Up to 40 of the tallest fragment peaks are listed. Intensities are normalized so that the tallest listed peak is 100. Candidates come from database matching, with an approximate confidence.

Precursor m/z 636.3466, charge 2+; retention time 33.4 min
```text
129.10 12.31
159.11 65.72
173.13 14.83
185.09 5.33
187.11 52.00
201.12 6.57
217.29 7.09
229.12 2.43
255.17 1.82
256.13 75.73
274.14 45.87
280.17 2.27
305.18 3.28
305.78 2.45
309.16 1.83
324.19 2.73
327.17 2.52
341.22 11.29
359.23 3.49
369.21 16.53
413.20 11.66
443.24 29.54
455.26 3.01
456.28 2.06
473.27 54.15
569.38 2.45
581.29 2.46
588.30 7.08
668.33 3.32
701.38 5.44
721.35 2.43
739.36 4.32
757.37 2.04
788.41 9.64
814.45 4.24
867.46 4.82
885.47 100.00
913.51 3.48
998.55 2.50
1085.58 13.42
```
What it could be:
  SVSLPSLDPASAK | 99%
Modified residues: none; Monoisotopic mass: 1270.6769 Da; Error: +1.4 ppm; Bonds covered: 8 of 12; From protein: Apolipoprotein B-100 (APOB, P04114); Protein's organism: Homo sapiens; Precursor neutral mass: 1270.679 Da; Order taken from the database: S1-V2, P9-A10, S11-K13
Marked peaks: 885.47: y9+, 256.13: b3-H2O+, 159.11: a2+, 473.27: y5+, 187.11: b2+, 274.14: b3+, 443.24: y9++, 369.21: b4-H2O+, 1085.58: y11+, 129.10: y1-H2O+, 413.20: int. PSLD, 788.41: y8+, 588.30: y6+, 201.12: y2-NH3+, 701.38: y7+, 185.09: int. PS, 867.46: y9-H2O+, 305.18: y3+, 455.26: y5-H2O+, 327.17: int. PASA, 998.55: y10+, 581.29: int. PSLDPA, 229.12: int. LD

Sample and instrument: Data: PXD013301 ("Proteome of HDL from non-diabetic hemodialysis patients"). Source species: Homo sapiens. Recorded for this sample: material: HDL from plasma; clinical group: hemodialysis, non-diabetic. Proteolysis was carried out with trypsin. Measured on Q Exactive.